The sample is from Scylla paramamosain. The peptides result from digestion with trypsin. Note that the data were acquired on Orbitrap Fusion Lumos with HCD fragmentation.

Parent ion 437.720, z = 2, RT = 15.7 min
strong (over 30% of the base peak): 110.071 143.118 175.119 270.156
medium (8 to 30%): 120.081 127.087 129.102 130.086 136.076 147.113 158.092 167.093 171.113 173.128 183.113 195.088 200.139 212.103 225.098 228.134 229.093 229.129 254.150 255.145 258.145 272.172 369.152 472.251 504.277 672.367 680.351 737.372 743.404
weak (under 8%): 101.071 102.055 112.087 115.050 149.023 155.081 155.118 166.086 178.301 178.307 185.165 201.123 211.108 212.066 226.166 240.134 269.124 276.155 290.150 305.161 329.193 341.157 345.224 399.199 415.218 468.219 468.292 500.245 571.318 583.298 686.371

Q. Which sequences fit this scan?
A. HGPNFFR (fairly confident, 95%)

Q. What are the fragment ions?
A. immonium H at 110.071 | immonium R-NH3 at 112.087 | immonium F at 120.081 | y1-NH3 at 158.092 | a2 at 167.093 | y1 at 175.119 | b2 at 195.088 | GPN internal at 269.124 | y2-NH3 at 305.161 | y4 at 583.298 | y5 at 680.351 | y6 at 737.372

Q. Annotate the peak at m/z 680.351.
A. The peak at m/z 680.351 is the ion y5, which here means the last 5 residues (PNFFR), charge 1+.

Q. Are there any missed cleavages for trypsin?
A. Count: 0.

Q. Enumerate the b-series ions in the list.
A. b2.